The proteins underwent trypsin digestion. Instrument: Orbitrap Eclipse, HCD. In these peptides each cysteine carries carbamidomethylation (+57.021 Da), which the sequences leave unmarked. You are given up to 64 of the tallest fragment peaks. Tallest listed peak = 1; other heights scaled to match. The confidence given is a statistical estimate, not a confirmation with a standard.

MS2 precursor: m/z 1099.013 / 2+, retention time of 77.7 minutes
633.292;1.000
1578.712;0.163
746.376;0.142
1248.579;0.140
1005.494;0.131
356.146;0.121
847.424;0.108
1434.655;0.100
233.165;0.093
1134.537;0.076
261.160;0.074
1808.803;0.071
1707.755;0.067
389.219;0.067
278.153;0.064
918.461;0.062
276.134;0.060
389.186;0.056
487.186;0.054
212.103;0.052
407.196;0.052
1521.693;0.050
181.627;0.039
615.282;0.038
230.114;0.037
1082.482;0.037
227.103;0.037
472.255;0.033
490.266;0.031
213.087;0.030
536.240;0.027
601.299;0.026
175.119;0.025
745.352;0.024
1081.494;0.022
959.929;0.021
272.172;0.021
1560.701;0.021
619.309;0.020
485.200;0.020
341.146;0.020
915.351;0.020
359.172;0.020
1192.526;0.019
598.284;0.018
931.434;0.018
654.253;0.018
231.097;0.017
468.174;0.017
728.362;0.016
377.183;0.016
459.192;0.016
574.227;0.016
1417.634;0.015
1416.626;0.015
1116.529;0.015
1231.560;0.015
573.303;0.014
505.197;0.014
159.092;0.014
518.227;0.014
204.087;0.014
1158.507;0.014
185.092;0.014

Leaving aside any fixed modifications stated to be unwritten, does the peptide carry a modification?
No, nothing to report.

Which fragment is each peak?
278.15	y_2 +MK
407.20	y_3 +E
536.24	y_4 +E
633.29	y_5 +P
746.38	y_6 +L
847.42	y_7 +T
918.46	y_8 +A
1005.49	y_9 +S
1134.54	y_10 +E
1248.58	y_11 +N
1434.66	y_12 +W
1521.69	y_13 +S
1578.71	y_14 +G
1707.76	y_15 +E
1808.80	y_16 +T
261.16	b_2 +LF
389.22	b_3 +Q
490.27	b_4 +T
619.31	b_5 +E
1192.53	b_10
389.19	y_3-H2O
518.23	y_4-H2O
615.28	y_5-H2O
728.36	y_6-H2O
1116.53	y_10-H2O
1231.56	y_11-NH3
1417.63	y_12-NH3
1560.70	y_14-H2O
959.93	y_17-H2O²⁺
472.26	b_4-H2O
601.30	b_5-H2O
745.35	b_7-H2O
931.43	b_8-H2O
233.17	a_2
212.10	QT-H2O internal
213.09	TE-H2O internal
227.10	PE internal
230.11	QT internal
231.10	TE internal
276.13	FQ internal
356.15	PEE internal
359.17	FQT-H2O internal
377.18	FQT internal
487.19	PEEM internal
159.09	immonium W

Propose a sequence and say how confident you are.
LFQTEGSWNESATLPEEMK
How sure: firm, 99%

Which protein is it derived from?
Pre-B-cell leukemia transcription factor-interacting protein 1 isoform X1 (Pbxip1, A0A9J7J9V7), residues 63 to 81; it is shared, with other genes numbering 2.

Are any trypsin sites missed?
There are none.